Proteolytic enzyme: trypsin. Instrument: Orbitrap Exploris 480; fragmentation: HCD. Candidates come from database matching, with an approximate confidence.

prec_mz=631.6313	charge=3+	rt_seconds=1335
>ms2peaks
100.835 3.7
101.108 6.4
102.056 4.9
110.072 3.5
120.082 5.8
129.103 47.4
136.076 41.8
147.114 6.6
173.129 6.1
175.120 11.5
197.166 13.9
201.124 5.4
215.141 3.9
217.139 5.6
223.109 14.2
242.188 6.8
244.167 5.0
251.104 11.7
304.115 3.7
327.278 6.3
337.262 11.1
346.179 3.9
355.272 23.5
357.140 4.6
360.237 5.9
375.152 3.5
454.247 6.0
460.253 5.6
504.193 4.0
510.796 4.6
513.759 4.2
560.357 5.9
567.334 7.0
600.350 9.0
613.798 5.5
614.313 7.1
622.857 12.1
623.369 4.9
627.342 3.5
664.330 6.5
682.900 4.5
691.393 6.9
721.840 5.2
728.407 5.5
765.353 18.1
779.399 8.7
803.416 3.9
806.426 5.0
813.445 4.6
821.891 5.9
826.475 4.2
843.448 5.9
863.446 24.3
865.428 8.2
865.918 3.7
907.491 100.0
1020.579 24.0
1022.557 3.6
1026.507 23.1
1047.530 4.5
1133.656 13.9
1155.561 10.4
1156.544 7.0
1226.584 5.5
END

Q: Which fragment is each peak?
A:
imm. K 101.108
imm. E 102.056
imm. Y 136.076
y1 175.120
a2 223.109
b2 251.104
SDT internal 304.115
b3-H2O 346.179
y3 360.237
SDTA internal 375.152
y9 2+ 513.759
y5 560.357
y11 2+ 613.798
y12 2+ 664.330
y6 691.393
y13 2+ 721.840
y14 2+ 765.353
y7 806.426
y15 2+ 821.891
y8 863.446
y9 1026.507
y10 1155.561
y11 1226.584

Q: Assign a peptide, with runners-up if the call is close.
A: {"YSISDTAEYGDMTVGKR": "99%"}

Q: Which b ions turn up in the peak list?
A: b2.

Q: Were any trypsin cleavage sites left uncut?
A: The number of missed sites is 1: after K16.

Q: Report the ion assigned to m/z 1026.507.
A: At m/z 1026.507: y9, corresponding to the last 9 residues (YGDMTVGKR), charge 1+.